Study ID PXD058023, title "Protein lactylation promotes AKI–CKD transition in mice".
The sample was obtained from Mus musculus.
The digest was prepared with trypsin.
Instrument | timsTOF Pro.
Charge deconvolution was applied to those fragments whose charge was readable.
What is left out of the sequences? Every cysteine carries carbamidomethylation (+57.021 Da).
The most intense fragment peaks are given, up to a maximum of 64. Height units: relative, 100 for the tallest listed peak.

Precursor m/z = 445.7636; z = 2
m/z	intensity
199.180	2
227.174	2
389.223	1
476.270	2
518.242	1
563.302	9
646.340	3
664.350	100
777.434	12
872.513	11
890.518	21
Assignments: 476.270 -> y3+ +DK[hydroxyisobutyryl]K, 563.302 -> y4+ +S, 664.350 -> y5+ +T, 777.434 -> y6+ +I, 389.223 -> y6++, 227.174 -> b2+ +LI, 646.340 -> y5-H2O+, 199.180 -> a2+, 890.518 -> parent+, 518.242 -> internal-TSDK[hydroxyisobutyryl]
Peptide matches:
1) LITSDK[hydroxyisobutyryl]K: high
Monoisotopic mass: 889.5120 Da
Error: +0.7 ppm
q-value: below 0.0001
Protein: Succinate--CoA ligase [ADP-forming] subunit beta, mitochondrial (Sucla2, Q9Z2I9)
Observed mass: 889.513 Da